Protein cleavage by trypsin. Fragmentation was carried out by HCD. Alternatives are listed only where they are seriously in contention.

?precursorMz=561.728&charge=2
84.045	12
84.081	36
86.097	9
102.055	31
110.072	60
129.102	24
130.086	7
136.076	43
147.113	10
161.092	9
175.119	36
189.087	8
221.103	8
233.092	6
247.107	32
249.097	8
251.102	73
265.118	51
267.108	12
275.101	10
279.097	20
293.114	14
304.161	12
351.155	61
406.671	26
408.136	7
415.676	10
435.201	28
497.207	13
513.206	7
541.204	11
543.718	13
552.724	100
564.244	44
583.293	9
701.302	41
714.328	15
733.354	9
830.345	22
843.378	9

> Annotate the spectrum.
175.119 y1 | 304.161 y2 | 435.201 y3 | 564.244 y4 | 701.302 y5 | 351.155 y5^2 | 830.345 y6 | 415.676 y6^2 | 497.207 y7^2 | 293.114 b2 | 406.671 y6-18^2 | 275.101 b2-18 | 541.204 b4-18 | 102.055 a1 | 265.118 a2 | 552.724 precursor-18^2 | 249.097 internal EH-18 | 267.108 internal EH | 84.045 E-18 immonium | 110.072 H immonium | 136.076 Y immonium

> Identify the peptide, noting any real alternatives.
EYEHEMER (confidence 99%)

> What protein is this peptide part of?
Max-binding protein MNT (MNT, Q99583), residues 277 to 284.

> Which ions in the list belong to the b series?
b2.

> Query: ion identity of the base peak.
You are looking at precursor-18^2 at m/z 552.724, which corresponds to the whole peptide after loss of water.